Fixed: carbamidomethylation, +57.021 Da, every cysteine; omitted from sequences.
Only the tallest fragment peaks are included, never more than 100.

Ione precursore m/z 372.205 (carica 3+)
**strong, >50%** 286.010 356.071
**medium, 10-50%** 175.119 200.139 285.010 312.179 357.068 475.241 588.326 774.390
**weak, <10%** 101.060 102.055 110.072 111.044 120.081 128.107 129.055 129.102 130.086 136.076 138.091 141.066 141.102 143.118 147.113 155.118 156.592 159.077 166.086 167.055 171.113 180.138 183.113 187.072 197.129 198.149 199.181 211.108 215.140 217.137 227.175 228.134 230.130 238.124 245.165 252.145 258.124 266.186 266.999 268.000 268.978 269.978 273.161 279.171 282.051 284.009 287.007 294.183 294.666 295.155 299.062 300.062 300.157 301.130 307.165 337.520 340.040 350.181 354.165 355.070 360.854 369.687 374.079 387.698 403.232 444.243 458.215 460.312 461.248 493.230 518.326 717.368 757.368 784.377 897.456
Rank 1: NLIGEIYHR - secure, 99%
Modified residues: none | Formula: C50H79N15O14 | Theoretical neutral mass: 1113.5931 Da | Explained intensity: 28% | Backbone bonds with an ion: 7 of 8 | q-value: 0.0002 | Source protein: Nucleoside diphosphate kinase (ndk, Q9KTX4) | Position in protein: 18-26 | Species: Vibrio cholerae
Interpreted peaks: 102.055 (imm. E) | 110.072 (imm. H) | 136.076 (imm. Y) | 156.592 (y_2^2) | 175.119 (y_1) | 200.139 (a_2) | 211.108 (b_2-NH3) | 228.134 (b_2) | 238.124 (y_3^2) | 294.666 (y_4^2) | 295.155 (y_2-NH3) | 300.157 (internal IGE) | 312.179 (y_2) | 350.181 (y_5-H2O^2) | 387.698 (y_6^2) | 444.243 (y_7^2) | 458.215 (y_3-NH3) | 475.241 (y_3) | 588.326 (y_4) | 717.368 (y_5) | 757.368 (y_6-NH3) | 774.390 (y_6)

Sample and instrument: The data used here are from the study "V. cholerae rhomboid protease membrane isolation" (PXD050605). In terms of species, the sample is from Vibrio cholerae O1 biovar El Tor str. N16961. Cells lysed by French Press, membranes pelleted by ultracentrifugation, SDS-PAGE gel cut into 10 bands, in-gel trypsin digestion, nanoLC-MS/MS on Orbitrap Fusion Lumos, data-dependent acquisition. Recorded for this sample: strain: N16961; material: membrane fraction; fraction: gel band 10. The protease here was trypsin. What were the spectra measured on? Orbitrap Fusion Lumos.